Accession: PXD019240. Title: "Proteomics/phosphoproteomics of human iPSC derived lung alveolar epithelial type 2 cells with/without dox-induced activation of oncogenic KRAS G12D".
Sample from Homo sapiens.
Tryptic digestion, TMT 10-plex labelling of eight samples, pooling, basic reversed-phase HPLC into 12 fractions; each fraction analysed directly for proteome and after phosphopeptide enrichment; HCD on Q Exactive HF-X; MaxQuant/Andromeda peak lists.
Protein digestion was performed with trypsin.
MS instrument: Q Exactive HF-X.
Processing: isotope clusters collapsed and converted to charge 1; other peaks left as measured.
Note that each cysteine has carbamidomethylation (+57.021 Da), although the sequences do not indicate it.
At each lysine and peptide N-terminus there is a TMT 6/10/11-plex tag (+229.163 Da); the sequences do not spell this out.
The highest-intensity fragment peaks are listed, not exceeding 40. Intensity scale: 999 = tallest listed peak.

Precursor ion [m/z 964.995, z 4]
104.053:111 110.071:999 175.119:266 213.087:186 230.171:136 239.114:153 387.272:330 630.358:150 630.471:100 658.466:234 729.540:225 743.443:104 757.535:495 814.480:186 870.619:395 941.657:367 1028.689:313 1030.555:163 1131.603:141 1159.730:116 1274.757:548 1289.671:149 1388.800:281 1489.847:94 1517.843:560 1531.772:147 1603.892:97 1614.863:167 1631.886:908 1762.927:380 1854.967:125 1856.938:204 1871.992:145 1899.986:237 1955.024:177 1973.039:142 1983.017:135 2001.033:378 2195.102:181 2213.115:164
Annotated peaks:
mz,ion
175.119,y1 +R
387.272,y3 +VI
630.358,y5 +QD
743.443,y6 +I
814.480,y7 +A
1030.555,y9 +SE
1131.603,y10 +T
1289.671,y12 +GT
1531.772,y15 +GGQ
1856.938,y18 +PDI
658.466,b2 +KA
757.535,b3 +V
870.619,b4 +L
941.657,b5 +A
1028.689,b6 +S
1159.730,b7 +M
1274.757,b8 +D
1388.800,b9 +N
1517.843,b10 +E
1631.886,b11 +N
1762.927,b12 +M
1899.986,b13 +H
2001.033,b14 +T
2213.115,b16 +PD
1614.863,b11-NH3
1983.017,b14-H2O
2195.102,b16-H2O
630.471,a2
729.540,a3
1489.847,a10
1603.892,a11
1871.992,a13
1973.039,a14
213.087,int PD
239.114,int HT
104.053,immonium M
110.071,immonium H
230.171,cleaved tag
Peptide: KAVLASMDNENMHTPDIGGQGTTSEAIQDVIR
Confidence: 99%
PTMs: only the fixed ones | Molecular formula: C156[13C]8H272N44[15N]2O56S2 | Share of listed intensity explained: 97% | Cleavages seen: 23 of 31 | Source protein: Isocitrate dehydrogenase [NAD] subunit gamma, mitochondrial (IDH3G, P51553) | Species: Homo sapiens | Order taken from the database: K1-A2, P15-D16, G18-Q20, G21-T22, S24-E25, Q28-D29, V30-I31